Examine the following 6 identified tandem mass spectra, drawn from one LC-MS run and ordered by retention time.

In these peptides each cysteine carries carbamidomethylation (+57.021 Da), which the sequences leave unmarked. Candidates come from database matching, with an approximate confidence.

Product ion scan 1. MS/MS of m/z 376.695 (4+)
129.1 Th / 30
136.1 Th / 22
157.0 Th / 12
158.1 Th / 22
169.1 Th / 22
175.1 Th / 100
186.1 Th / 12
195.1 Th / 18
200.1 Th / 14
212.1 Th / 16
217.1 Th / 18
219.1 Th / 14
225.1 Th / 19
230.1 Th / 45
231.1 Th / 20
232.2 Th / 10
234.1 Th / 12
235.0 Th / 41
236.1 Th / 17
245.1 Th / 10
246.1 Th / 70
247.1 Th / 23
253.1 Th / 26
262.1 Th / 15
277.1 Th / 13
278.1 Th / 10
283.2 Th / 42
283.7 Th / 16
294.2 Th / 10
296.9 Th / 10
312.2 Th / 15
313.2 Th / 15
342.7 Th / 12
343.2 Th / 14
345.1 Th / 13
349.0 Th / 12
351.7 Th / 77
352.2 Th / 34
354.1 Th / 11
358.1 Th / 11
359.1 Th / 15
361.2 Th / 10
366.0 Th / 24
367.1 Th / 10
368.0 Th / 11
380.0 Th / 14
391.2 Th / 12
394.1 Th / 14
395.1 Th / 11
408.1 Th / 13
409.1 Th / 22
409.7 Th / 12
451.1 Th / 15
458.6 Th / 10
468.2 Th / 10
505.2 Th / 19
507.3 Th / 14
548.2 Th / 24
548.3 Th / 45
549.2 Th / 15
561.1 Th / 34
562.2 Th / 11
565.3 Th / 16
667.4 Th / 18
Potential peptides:
1. TQFNPVDHPHRR 0.99
Modifications: none | Elemental formula: C65H98N24O18 | Stretches of unproven order: T1-Q2, F3-N4, P5-D7, H10-R11
Assigned peaks: y(1) = 175.1 | y(3) = 468.2 | y(4) = 565.3 | y(4) 2+ = 283.2 | y(5) 2+ = 351.7 | y(8) 2+ = 507.3 | b(2) = 230.1 | b(2)-H2O = 212.1

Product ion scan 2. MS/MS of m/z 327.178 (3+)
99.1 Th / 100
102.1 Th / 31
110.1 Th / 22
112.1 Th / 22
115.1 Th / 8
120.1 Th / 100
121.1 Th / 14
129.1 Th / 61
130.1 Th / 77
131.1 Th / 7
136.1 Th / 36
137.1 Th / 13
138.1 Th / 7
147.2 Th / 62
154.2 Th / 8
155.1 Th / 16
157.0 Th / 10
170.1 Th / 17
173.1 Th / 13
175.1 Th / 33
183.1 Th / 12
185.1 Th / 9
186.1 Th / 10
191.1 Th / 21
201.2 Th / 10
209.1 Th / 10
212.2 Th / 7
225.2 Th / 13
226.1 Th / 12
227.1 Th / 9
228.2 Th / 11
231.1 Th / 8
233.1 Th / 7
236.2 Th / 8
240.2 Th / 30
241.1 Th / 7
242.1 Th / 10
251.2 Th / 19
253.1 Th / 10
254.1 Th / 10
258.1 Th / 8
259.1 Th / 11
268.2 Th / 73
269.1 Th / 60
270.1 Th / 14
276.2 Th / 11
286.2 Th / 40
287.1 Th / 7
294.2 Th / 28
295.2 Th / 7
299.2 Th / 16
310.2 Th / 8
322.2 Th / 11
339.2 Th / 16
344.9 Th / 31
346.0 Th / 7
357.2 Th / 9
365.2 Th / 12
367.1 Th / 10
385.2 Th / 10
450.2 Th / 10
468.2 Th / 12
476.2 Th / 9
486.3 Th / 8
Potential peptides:
1. ERVTEAFK 0.98
Modifications: none | Elemental formula: C43H70N12O14 | Stretches of unproven order: E1-R2
Assigned peaks: y(1) = 147.2 | y(2) = 294.2 | y(3) = 365.2 | b(2) = 286.2 | b(3) = 385.2 | b(4) = 486.3 | y(1)-H2O = 129.1 | b(2)-H2O = 268.2 | a(1) = 102.1 | F immonium = 120.1

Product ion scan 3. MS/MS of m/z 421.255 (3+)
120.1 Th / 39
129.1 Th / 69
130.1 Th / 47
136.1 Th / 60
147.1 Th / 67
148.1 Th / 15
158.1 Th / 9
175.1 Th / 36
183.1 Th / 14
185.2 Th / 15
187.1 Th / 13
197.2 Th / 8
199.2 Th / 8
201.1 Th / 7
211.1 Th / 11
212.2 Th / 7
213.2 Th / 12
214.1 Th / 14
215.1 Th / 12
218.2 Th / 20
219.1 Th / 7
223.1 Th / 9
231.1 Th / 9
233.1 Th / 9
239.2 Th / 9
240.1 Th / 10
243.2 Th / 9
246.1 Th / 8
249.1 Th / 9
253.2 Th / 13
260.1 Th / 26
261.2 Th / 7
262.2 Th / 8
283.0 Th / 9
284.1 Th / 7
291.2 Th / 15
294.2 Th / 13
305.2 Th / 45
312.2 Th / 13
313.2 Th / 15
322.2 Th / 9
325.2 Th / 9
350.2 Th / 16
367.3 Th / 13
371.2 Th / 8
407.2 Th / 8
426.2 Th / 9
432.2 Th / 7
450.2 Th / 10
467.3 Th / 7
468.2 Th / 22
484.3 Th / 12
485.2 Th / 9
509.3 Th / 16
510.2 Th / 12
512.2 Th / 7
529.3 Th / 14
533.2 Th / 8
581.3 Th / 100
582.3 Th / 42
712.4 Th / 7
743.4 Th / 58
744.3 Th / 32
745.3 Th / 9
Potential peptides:
1. KQPLTLLYSAK 0.99
Modifications: none | Elemental formula: C59H100N14O16 | Stretches of unproven order: K1-L4, T5-L6
Assigned peaks: y(1) = 147.1 | y(2) = 218.2 | y(3) = 305.2 | y(4) = 468.2 | y(5) = 581.3 | y(5) 2+ = 291.2 | b(4) = 467.3 | y(2)-NH3 = 201.1 | b(2)-H2O = 239.2 | b(2)-NH3 = 240.1 | y(1)-H2O or b(2) 2+ = 129.1 | y(4)-H2O or b(4)-NH3 = 450.2 | Y immonium = 136.1 | y(5) 13C = 582.3

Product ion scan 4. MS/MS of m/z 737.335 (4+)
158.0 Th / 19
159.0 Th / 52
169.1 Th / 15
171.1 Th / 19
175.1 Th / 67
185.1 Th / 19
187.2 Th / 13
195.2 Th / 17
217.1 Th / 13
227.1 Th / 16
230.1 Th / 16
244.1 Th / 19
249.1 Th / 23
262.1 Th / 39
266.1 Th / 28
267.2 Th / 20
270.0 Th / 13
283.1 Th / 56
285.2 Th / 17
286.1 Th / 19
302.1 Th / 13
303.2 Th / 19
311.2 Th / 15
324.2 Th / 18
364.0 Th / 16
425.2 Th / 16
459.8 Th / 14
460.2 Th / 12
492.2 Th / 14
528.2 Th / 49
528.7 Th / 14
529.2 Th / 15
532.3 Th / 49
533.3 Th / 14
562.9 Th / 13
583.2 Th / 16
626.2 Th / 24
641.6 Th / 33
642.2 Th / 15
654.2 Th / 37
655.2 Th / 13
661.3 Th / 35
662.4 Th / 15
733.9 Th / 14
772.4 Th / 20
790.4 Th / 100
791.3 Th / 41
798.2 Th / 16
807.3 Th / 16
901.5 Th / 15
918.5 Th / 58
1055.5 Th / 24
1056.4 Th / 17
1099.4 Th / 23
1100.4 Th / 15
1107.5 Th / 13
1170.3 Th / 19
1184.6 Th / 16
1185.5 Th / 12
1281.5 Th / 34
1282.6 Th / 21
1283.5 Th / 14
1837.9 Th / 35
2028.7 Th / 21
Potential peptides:
1. GSGEWHGSWDAYFNAPEHKEEGATKR 0.99
Modifications: none | Elemental formula: C130H180N38O42 | Stretches of unproven order: G1-H6, G7-D10, N14-A15, G22-T24
Assigned peaks: y(1) = 175.1 | y(2) = 303.2 | y(5) = 532.3 | y(6) = 661.3 | y(7) = 790.4 | y(8) = 918.5 | y(8) 2+ = 459.8 | y(9) = 1055.5 | y(9) 2+ = 528.2 | y(10) = 1184.6 | y(11) = 1281.5 | y(11) 2+ = 641.6 | y(13) 2+ = 733.9 | y(14) 2+ = 807.3 | b(6) = 654.2 | b(10) = 1099.4 | b(11) = 1170.3 | b(18) = 2028.7 | y(1)-NH3 = 158.0 | y(2)-H2O = 285.2 | y(2)-NH3 = 286.1 | y(7)-H2O = 772.4 | y(8)-NH3 = 901.5 | a(6) = 626.2 | b(8) or b(14) 2+ = 798.2 | W immonium = 159.0 | y(5) 13C = 533.3 | b(6) 13C = 655.2 | y(6) 13C = 662.4 | y(7) 13C = 791.3 | y(9) 13C = 1056.4 | b(10) 13C = 1100.4 | y(10) 13C = 1185.5 | y(11) 13C = 1282.6

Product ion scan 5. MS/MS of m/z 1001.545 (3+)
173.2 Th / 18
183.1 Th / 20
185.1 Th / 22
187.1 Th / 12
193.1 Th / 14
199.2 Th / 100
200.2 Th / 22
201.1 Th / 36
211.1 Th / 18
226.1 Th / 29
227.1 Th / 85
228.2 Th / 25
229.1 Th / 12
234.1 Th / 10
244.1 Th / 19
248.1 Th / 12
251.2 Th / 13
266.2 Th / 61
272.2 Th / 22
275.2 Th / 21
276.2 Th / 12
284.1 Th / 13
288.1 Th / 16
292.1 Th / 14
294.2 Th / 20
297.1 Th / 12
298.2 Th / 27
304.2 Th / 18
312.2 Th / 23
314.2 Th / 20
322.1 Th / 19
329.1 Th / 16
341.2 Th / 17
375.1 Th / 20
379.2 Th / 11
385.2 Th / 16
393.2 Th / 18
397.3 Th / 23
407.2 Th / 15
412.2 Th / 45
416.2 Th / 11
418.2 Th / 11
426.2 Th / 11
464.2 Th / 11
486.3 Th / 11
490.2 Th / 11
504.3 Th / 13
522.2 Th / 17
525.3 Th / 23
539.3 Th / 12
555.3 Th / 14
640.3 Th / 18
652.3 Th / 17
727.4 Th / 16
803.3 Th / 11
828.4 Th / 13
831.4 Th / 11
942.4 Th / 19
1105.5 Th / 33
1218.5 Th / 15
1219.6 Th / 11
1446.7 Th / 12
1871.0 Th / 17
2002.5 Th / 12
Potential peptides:
1. LLAEAGYTADKPLTINLLYNTSDLHKK 0.90
Modifications: none | Elemental formula: C136H220N34O42 | Stretches of unproven order: E4-G6, Y7-L17
Assigned peaks: y(2) = 275.2 | y(3) = 412.2 | y(4) = 525.3 | y(5) = 640.3 | y(6) = 727.4 | y(7) = 828.4 | y(8) = 942.4 | y(9) = 1105.5 | y(10) = 1218.5 | b(2) = 227.1 | b(3) = 298.2 | b(6) = 555.3 | a(2) = 199.2 | y(10) 13C = 1219.6

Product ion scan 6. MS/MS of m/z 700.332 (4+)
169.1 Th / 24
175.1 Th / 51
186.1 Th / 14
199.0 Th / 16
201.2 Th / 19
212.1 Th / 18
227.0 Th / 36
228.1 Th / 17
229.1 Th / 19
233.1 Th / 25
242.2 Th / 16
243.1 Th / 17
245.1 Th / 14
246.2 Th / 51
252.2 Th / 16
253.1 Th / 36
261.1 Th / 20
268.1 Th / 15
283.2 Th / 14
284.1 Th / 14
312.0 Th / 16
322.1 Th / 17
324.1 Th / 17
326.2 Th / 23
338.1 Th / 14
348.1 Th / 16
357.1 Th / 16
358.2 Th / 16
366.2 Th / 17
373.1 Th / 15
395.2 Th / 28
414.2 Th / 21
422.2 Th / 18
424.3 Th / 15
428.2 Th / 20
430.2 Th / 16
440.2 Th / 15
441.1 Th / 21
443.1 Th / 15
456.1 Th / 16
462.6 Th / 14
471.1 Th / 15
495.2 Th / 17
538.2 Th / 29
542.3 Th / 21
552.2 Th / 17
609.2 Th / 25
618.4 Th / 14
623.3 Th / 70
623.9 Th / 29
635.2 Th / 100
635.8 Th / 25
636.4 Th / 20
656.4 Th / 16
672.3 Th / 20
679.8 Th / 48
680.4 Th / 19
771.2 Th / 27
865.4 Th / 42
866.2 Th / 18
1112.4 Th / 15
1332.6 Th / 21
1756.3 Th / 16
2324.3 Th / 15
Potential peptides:
1. HDIEGNRLFYLISEDMTEPYEAR 0.99
Modifications: none | Elemental formula: C123H184N32O41S | Stretches of unproven order: H1-D2, N6-F9, I12-M16, T17-E18, Y20-E21
Assigned peaks: y(1) = 175.1 | y(2) = 246.2 | y(4) = 538.2 | y(5) = 635.2 | y(7) = 865.4 | b(2) = 253.1 | b(3) = 366.2 | b(4) = 495.2 | b(5) = 552.2 | b(9) 2+ = 542.3 | b(10) 2+ = 623.3 | b(11) 2+ = 679.8 | y(2)-NH3 = 229.1 | y(3)-H2O = 357.1 | y(5)-NH3 = 618.4 | b(3)-H2O = 348.1 | a(3) = 338.1 | y(7) 13C = 866.2

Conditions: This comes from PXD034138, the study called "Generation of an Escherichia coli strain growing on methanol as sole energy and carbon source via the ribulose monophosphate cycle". Sample organism: Escherichia coli. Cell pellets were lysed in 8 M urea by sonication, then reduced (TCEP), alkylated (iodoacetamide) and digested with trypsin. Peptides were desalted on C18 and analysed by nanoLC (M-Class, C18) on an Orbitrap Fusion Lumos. Cleavage enzyme: trypsin. The measurements were made on Orbitrap Fusion Lumos. Fragment m/z values are accurate only to about 0.5.